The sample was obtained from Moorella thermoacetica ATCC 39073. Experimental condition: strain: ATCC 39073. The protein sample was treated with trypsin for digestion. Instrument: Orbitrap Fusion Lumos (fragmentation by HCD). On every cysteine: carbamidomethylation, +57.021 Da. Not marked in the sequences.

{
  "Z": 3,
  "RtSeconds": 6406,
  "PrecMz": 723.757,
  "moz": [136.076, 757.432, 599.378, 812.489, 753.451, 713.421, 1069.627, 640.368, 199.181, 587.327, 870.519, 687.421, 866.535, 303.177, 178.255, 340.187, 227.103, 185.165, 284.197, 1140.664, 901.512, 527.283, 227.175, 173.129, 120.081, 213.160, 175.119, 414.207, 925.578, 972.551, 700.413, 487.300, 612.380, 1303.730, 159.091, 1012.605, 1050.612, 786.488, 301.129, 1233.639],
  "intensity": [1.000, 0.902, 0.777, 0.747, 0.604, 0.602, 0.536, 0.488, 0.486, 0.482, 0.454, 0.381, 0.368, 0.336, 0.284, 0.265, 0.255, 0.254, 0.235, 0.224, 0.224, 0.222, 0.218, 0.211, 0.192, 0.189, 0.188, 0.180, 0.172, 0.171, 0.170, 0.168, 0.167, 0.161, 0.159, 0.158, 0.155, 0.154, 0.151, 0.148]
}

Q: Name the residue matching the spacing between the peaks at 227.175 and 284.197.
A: The peaks are 57.022 apart, matching glycine (G) with residue mass 57.021.

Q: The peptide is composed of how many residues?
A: 21 residues long.

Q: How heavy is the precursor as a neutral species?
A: 2168.249 Da = 3 × (m/z − 1.00728).

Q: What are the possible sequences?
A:
- LLGEAGVIIYAGSLVNPEILK (high, 99%)

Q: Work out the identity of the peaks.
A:
599.378 → y5
713.421 → y6
812.489 → y7
925.578 → y8
1012.605 → y9
1069.627 → y10
1140.664 → y11
1303.730 → y12
227.175 → b2
284.197 → b3
640.368 → b7
753.451 → b8
866.535 → b9
199.181 → a2
185.165 → internal-VI-CO
213.160 → internal-VI
227.103 → internal-PE
340.187 → internal-PEI
136.076 → immonium Y

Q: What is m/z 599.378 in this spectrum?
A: What appears at m/z 599.378 is y5, namely the last 5 residues (PEILK), charge 1+.

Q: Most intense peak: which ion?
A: Ion immonium Y is the peak at m/z 136.076: the immonium ion of tyrosine.

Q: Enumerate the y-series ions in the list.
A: y5, y6, y7, y8, y9, y10, y11 and y12.